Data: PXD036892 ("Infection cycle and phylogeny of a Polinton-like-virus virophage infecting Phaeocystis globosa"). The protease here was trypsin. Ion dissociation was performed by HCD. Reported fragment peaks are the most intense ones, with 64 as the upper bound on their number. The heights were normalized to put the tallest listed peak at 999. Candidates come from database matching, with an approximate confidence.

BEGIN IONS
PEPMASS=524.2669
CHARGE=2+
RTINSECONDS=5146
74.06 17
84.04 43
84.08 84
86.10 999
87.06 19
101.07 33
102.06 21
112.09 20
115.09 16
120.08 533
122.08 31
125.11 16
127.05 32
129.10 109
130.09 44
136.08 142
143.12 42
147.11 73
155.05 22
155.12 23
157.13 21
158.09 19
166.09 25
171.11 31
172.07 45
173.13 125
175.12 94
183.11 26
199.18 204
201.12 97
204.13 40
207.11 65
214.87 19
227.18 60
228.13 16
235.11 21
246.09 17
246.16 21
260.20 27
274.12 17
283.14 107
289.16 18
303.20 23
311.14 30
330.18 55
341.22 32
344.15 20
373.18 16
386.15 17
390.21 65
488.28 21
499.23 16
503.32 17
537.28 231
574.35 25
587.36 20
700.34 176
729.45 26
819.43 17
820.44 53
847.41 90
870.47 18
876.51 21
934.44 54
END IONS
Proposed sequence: LSFYFTNR
Est. probability: 99%
Elemental formula: C50H70N12O13; Precursor error: +0.7 ppm; Intensity explained: 67%; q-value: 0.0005; Protein match: 2-oxoisovalerate dehydrogenase subunit alpha (PANT1444_LOCUS19061, A0A7S0I0R1); Location: 121-128; Neutral mass: 1046.519 Da; Stretches of unproven order: none
Assigned peaks:
y1 175.12
y2 289.16
y3 390.21
y4 537.28
y5 700.34
y6 847.41
y7 934.44
b2 201.12
y1-NH3 158.09
y3-NH3 373.18
b2-H2O 183.11
b3-H2O 330.18
a2 173.13
SF-CO internal 207.11
SF internal 235.11
FY-CO internal 283.14
FY internal 311.14
imm. T 74.06
imm. L/I 86.10
imm. N 87.06
imm. R-NH3 112.09
imm. F 120.08
imm. Y 136.08